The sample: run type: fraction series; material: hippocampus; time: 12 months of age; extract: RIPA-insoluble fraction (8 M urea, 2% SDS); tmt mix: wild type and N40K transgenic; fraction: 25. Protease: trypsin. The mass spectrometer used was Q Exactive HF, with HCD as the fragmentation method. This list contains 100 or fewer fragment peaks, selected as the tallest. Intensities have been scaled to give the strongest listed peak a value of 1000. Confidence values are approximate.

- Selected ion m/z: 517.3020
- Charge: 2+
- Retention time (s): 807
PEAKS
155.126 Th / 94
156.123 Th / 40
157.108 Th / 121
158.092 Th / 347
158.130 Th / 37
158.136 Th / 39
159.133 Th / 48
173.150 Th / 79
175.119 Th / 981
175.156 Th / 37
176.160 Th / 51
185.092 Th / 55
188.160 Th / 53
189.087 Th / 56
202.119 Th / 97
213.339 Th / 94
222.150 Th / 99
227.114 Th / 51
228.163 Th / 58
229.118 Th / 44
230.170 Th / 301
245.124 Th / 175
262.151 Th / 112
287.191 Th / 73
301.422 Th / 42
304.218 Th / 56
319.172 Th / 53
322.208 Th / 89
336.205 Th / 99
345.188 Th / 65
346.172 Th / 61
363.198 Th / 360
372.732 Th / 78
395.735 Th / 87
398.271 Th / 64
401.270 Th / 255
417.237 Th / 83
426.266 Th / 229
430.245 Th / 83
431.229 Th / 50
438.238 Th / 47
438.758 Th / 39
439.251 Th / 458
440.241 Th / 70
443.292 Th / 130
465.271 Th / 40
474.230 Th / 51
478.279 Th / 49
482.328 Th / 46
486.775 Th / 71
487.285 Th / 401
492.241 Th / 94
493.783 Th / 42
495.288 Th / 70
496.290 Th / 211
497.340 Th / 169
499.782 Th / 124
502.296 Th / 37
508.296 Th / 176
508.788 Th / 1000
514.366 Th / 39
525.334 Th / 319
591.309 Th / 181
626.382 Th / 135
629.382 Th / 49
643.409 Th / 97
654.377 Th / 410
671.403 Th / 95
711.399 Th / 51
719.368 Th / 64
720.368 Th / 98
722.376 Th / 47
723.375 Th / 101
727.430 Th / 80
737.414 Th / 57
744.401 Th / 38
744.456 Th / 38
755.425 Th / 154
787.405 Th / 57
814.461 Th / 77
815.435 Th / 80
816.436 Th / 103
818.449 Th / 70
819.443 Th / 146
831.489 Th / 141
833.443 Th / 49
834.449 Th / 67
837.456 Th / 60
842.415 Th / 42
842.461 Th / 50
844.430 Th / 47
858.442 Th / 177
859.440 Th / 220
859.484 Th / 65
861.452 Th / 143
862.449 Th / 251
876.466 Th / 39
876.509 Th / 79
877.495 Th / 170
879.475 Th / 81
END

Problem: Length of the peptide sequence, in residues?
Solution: A total of 7 residues.

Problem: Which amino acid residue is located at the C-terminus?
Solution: The residue is arginine (R).

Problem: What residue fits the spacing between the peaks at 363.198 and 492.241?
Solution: Here the gap is 129.043, a match for glutamate (E) with its residue mass of 129.043.

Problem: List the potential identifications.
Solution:
- (tmt)-GRVETSR 99%

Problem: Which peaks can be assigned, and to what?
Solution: 157.108 -> y1-H2O | 158.092 -> y1-NH3 | 175.119 -> y1 | 189.087 -> int TS | 229.118 -> int VE | 230.170 -> intact tag | 245.124 -> y2-NH3 | 262.151 -> y2 | 287.191 -> b1 | 336.205 -> b4^2 | 345.188 -> y3-H2O | 346.172 -> y3-NH3 | 363.198 -> y3 | 426.266 -> b2-NH3 | 430.245 -> b6^2 | 443.292 -> b2 | 474.230 -> y4-H2O | 492.241 -> y4 | 508.296 -> precursor-H2O^2 | 508.788 -> precursor-NH3^2 | 514.366 -> a3 | 525.334 -> b3-NH3 | 591.309 -> y5 | 643.409 -> a4 | 654.377 -> b4-NH3 | 671.403 -> b4 | 755.425 -> b5-NH3 | 831.489 -> a6 | 842.461 -> b6-NH3 | 859.484 -> b6

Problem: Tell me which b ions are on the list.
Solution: b1, b2, b4 and b6.

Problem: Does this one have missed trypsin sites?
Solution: The number of missed sites is 1: after R2.

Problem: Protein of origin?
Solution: Matrin-3 (Matr3, Q8K310), residues 392 to 398; number of other genes with the same peptide: 1.